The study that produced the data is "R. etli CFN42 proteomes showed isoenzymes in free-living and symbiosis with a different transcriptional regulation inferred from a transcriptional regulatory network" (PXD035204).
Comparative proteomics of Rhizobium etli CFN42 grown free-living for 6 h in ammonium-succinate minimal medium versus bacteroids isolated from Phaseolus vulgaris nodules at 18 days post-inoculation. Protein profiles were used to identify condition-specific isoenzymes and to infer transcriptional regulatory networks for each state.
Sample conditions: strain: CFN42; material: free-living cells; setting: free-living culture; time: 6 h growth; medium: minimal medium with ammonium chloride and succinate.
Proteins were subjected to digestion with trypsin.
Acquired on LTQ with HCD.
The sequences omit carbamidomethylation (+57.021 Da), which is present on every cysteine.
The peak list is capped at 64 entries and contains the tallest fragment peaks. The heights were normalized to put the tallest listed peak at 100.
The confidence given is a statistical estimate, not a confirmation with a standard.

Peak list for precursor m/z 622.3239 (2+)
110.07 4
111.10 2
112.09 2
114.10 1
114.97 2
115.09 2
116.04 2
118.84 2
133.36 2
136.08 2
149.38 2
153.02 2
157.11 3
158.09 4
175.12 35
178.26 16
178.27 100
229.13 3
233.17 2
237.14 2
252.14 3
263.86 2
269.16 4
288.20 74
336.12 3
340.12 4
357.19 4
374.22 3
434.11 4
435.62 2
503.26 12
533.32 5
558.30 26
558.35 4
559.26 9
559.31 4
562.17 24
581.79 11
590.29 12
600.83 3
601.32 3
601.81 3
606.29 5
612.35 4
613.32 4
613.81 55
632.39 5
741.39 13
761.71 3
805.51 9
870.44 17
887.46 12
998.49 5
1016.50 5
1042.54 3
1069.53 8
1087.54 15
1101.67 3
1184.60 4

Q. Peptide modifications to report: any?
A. None.

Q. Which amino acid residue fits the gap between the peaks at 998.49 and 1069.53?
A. The gap amounts to 71.04; the matching residue is alanine (A) at residue mass 71.04.

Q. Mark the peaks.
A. {"y1+": 175.12, "y3+": 374.22, "y4+": 503.26, "y8+": 887.46, "y9+": 1016.50, "y10+": 1087.54, "b3+": 357.19, "b6+": 612.35, "b7+": 741.39, "b8+": 870.44, "b9+": 998.49, "b10+": 1069.53, "y1-H2O+": 157.11, "y1-NH3+": 158.09, "y2-NH3+": 229.13, "p-H2O++": 613.32, "p-NH3++": 613.81, "imm. R-NH3": 112.09}

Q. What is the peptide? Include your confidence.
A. RAEAALEEQAR (prob. 0.99)

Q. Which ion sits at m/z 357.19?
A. m/z 357.19 is identified as b3+, representing the first 3 residues (RAE), charge 1+.